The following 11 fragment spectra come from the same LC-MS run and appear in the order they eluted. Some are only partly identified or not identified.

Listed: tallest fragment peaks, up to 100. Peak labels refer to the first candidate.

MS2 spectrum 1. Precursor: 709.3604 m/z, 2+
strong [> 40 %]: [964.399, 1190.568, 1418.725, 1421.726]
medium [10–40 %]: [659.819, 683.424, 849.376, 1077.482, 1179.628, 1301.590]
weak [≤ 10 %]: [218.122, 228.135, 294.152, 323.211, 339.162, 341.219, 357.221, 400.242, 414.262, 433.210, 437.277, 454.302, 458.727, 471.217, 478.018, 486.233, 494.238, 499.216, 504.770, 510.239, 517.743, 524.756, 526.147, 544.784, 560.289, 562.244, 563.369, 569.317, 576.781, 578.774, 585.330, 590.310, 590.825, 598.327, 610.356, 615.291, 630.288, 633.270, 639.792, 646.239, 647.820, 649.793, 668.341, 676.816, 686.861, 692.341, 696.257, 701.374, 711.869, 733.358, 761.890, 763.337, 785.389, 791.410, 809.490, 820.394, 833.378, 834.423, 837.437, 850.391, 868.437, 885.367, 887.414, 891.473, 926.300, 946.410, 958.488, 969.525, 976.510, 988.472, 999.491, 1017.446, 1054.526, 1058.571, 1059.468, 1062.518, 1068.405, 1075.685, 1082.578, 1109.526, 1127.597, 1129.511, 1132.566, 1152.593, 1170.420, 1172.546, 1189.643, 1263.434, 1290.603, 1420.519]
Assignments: no assignments
ID: unidentified
Neutral mass: 1416.706 Da

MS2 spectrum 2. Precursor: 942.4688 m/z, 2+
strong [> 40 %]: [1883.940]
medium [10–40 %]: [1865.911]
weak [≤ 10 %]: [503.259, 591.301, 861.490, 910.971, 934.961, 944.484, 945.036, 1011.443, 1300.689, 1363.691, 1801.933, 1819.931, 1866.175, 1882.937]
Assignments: 1883.940 (prec), 503.259 (y4-H2O), 1363.691 (b11), 861.490 (y7)
ID: EIM(+15.99)ENYNIALRW(+15.99)TAK
Assignment confidence: 0.30
Alternative assignments: other (prob. 0.70)
Neutral mass: 1882.923 Da

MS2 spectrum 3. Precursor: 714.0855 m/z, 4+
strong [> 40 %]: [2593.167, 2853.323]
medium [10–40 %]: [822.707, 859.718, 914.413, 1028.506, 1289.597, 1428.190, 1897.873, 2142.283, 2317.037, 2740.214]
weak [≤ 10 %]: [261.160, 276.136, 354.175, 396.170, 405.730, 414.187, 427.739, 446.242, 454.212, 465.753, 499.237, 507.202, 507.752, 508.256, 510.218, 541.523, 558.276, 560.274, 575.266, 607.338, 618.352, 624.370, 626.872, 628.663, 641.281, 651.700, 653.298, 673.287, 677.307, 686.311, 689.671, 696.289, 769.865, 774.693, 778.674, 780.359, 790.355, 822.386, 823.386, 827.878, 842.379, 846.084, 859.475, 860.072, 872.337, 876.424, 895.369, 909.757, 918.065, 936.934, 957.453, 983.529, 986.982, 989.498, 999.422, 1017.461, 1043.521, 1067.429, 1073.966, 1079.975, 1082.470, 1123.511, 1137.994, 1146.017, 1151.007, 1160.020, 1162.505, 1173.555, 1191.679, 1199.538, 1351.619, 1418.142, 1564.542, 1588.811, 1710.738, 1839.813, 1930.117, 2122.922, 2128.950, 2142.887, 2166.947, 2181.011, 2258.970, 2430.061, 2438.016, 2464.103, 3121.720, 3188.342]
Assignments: 2853.323 (prec), 2593.167 (y22), 2740.214 (y23), 1028.506 (y10), 2181.011 (y19), 1839.813 (y17), 780.359 (b12(2+)), 499.237 (b7-NH3(2+)), 507.752 (b7(2+)), 1082.470 (y19-NH3(2+)), 1017.461 (y18(2+)), 618.352 (y6), 822.386 (y21(3+)), 1151.007 (y20-NH3(2+)), 261.160 (b2), 1160.020 (b19-H2O(2+)), 790.355 (y15-NH3(2+))
ID: LFQFHFH(+57.02)WGSTNEHGSEHTVDGVK
Assignment confidence: 0.30
Alternative assignments: other (prob. 0.70)
Neutral mass: 2852.313 Da

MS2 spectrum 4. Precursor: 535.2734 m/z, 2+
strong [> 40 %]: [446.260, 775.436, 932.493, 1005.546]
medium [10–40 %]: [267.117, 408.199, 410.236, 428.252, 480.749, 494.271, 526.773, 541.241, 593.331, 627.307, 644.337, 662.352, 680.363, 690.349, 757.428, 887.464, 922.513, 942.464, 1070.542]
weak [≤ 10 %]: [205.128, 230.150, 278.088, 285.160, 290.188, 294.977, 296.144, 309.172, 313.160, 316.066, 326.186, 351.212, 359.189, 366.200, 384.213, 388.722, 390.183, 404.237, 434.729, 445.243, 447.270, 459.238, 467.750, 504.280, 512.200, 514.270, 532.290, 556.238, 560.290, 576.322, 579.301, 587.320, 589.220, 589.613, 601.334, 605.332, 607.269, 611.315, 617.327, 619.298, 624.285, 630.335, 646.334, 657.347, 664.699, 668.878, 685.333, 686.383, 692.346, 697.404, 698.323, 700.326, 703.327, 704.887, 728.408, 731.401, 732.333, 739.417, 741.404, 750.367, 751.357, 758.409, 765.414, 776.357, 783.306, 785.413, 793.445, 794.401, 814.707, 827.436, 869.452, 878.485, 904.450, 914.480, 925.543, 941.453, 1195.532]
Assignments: no assignments
ID: no confident match
Neutral mass: 1068.532 Da

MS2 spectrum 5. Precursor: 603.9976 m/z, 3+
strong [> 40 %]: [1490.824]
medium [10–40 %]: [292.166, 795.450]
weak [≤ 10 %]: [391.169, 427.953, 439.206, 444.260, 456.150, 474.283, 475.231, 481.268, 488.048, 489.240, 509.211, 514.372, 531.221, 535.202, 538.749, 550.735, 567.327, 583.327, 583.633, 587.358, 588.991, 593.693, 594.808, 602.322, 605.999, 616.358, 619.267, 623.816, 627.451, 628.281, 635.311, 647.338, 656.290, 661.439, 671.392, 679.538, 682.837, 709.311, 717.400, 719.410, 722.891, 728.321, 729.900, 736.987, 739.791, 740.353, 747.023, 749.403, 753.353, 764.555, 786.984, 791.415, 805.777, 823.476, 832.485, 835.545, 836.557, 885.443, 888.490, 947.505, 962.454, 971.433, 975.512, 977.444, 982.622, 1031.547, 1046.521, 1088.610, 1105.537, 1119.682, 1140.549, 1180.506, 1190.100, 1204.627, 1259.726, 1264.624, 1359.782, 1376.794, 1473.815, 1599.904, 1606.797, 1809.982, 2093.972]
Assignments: no assignments
ID: unassigned
Neutral mass: 1808.971 Da

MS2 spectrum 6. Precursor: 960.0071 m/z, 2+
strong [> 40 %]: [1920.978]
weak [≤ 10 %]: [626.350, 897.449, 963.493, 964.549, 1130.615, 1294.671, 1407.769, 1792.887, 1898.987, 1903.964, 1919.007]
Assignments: 1919.007 (prec), 1130.615 (y11), 626.350 (b6)
ID: VGLNELYN(+0.98)GQILETIGGK
Assignment confidence: 0.55
Alternative assignments: other (prob. 0.45)
Neutral mass: 1918.000 Da

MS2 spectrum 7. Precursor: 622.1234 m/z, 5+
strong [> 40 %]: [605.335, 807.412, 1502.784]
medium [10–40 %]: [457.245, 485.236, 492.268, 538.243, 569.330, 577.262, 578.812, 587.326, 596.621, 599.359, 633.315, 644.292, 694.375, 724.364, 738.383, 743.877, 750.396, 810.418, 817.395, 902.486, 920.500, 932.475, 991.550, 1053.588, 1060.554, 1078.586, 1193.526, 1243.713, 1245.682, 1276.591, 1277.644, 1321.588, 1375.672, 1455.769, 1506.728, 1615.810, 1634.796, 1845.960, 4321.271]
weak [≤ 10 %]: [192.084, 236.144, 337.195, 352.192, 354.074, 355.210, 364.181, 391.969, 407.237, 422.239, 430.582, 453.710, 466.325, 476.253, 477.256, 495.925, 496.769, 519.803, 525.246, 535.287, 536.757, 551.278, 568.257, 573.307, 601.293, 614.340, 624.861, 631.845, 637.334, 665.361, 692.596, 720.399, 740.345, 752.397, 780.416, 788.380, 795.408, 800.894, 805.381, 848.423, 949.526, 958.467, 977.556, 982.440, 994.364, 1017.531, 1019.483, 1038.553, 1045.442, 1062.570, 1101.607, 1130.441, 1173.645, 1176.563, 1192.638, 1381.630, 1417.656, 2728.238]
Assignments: 1502.784 (b15), 807.412 (y7), 587.326 (b12(2+)), 1060.554 (y10-H2O), 1615.810 (b16-H2O), 492.268 (y4), 920.500 (y8), 1245.682 (y12-NH3), 694.375 (b14(2+)), 817.395 (b16(2+)), 991.550 (y9), 1455.769 (y14-H2O), 578.812 (b12-NH3(2+)), 902.486 (y8-H2O), 355.210 (y3), 631.845 (y12(2+)), 1173.645 (b12), 958.467 (b19(2+))
ID: KVADALT(-18.01)NAVAHVDDMPNALSALSDLHAHK
Assignment confidence: 0.25
Alternative assignments: KVAD(-18.01)ALTNAVAHVDDMPNALSALSDLHAHK (prob. 0.10); other (prob. 0.65)
Neutral mass: 3105.581 Da

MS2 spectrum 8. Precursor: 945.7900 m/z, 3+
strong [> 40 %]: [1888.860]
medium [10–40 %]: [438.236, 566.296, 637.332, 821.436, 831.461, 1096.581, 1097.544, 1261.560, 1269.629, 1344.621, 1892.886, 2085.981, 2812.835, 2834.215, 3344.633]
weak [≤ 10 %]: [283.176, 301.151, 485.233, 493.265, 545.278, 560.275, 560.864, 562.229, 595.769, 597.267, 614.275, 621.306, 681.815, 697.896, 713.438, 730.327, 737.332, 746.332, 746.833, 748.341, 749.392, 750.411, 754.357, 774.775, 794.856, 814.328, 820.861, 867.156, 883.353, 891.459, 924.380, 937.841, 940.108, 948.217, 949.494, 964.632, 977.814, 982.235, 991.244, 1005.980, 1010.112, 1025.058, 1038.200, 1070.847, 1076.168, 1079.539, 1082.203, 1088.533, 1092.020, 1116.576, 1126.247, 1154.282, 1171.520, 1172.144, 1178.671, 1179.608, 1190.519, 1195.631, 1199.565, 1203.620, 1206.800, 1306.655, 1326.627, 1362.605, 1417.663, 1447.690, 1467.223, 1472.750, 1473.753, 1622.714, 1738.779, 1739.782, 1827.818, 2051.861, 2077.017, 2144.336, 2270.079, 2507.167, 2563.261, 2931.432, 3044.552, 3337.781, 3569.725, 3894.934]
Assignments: 1261.560 (b12), 637.332 (y5), 821.436 (y7), 1096.581 (y9), 566.296 (y4), 1344.621 (b13-H2O), 438.236 (y3), 2085.981 (b19), 1195.631 (y10), 1739.782 (b16), 746.833 (b14-NH3(2+)), 750.411 (y6), 595.769 (b11(2+)), 820.861 (b15(2+)), 940.108 (prec-NH3(3+)), 2270.079 (b21), 949.494 (y8), 1622.714 (b15-H2O), 1079.539 (y9-NH3), 1473.753 (y12), 301.151 (int TQA), 681.815 (b13(2+)), 746.332 (b14-H2O(2+)), 1190.519 (b11), 1199.565 (b22(2+)), 597.267 (b5), 1362.605 (b13)
ID: RYYGGGYGSTQATFMVFQALAQYQK
Assignment confidence: 0.99
Alternative assignments: none
Mods: none; Formula: C130H187N33O37S; Bond coverage: 12 of 24; Neutral mass: 2834.348 Da; Order not fixed by the main ion series: R1-G5, G6-Q11, F14-M15, Y23-K25

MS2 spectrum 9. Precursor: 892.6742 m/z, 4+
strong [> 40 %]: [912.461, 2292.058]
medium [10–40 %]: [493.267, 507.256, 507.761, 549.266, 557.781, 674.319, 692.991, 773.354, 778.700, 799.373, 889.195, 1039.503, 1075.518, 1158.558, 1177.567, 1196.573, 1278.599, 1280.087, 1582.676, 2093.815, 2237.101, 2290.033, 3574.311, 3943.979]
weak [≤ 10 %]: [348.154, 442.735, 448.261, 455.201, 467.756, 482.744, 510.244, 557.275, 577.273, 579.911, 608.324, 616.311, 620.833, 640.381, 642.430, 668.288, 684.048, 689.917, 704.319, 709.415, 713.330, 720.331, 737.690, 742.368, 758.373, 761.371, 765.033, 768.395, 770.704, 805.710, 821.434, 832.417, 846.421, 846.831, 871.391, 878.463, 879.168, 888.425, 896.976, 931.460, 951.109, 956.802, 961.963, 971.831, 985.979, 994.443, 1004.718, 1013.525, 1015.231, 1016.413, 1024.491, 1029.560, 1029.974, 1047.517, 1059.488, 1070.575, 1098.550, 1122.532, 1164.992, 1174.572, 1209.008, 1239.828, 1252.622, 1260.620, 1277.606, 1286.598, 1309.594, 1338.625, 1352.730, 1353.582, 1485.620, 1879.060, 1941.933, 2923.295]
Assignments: 912.461 (b8), 799.373 (b7), 1196.573 (y21(2+)), 1158.558 (b10-H2O), 674.319 (y6-H2O), 507.256 (b9(2+)), 1039.503 (y9), 2923.295 (y26-H2O), 888.425 (prec-NH3(4+)), 1013.525 (b9), 448.261 (y4), 1277.606 (b11)
ID: HNVYIN(+0.98)GITYTPVSSTNEKDMYSFLEDMGLK
Assignment confidence: 0.45
Alternative assignments: HN(+0.98)VYINGITYTPVSSTNEKDMYSFLEDMGLK (prob. 0.15); other (prob. 0.40)
Neutral mass: 3566.668 Da

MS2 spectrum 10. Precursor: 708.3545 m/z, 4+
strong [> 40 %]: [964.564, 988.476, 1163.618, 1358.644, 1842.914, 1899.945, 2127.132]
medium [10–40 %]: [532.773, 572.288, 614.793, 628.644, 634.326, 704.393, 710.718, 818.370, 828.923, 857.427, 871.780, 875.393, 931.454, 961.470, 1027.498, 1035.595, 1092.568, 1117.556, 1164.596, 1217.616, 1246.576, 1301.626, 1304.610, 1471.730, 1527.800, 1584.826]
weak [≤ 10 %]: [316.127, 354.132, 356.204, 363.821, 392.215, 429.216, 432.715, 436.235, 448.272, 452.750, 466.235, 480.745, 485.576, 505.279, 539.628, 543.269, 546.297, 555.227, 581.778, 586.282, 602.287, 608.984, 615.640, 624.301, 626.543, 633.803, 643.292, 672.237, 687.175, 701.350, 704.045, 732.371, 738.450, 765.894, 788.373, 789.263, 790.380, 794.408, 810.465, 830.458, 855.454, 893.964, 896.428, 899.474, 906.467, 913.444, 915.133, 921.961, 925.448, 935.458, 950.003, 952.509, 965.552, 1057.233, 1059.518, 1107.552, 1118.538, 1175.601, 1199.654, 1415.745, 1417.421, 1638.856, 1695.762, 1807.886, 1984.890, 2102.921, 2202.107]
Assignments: no assignments
ID: none found
Neutral mass: 2829.389 Da

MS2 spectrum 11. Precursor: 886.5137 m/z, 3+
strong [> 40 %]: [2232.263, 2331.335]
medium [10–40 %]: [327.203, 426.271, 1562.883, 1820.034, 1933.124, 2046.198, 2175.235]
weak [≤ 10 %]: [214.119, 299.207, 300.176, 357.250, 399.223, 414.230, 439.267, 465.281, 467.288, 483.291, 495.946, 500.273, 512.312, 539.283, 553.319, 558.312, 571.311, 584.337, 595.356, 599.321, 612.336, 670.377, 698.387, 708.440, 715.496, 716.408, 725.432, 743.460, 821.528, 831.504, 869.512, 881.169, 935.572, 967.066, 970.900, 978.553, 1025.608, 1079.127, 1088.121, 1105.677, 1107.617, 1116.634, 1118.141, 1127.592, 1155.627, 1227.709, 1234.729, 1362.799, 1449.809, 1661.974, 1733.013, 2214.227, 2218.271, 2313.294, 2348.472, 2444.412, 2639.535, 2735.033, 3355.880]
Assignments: 2232.263 (y21), 2331.335 (y22), 327.203 (b3), 1933.124 (y18), 1820.034 (y17), 426.271 (b4), 2175.235 (y20), 2046.198 (y19), 1562.883 (y14), 612.336 (b6), 1449.809 (y13), 2214.227 (y21-H2O), 2444.412 (y23), 2313.294 (y22-H2O), 1116.634 (y21(2+)), 483.291 (b5), 1105.677 (y10), 214.119 (b2), 708.440 (y6), 1661.974 (y15), 299.207 (a3), 935.572 (y8), 1733.013 (y16), 967.066 (y18(2+)), 399.223 (int LVGE), 1234.729 (y11), 1088.121 (y20(2+)), 978.553 (b10-H2O), 1079.127 (y20-H2O(2+)), 595.356 (y5), 357.250 (y3), 716.408 (y13-H2O(2+)), 821.528 (y7), 1107.617 (y21-H2O(2+)), 584.337 (a6), 465.281 (b5-H2O)
ID: (+43.01)-GLLVGEILSAVLSQEGINILTHLPK
Assignment confidence: 0.90
Alternative assignments: none
Mods: carbamylation on the N-terminus; Formula: C120H205N31O36; Bond coverage: 18 of 24; Neutral mass: 2656.519 Da; Order not fixed by the main ion series: G1-L2, S13-Q14, G16-I17, T21-H22, L23-K25

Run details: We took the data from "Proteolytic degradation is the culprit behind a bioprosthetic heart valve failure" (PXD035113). Origin (species): Homo sapiens. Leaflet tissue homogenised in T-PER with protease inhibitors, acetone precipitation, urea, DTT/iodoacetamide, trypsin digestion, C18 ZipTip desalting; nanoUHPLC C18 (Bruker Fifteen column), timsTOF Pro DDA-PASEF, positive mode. Cleaved with trypsin.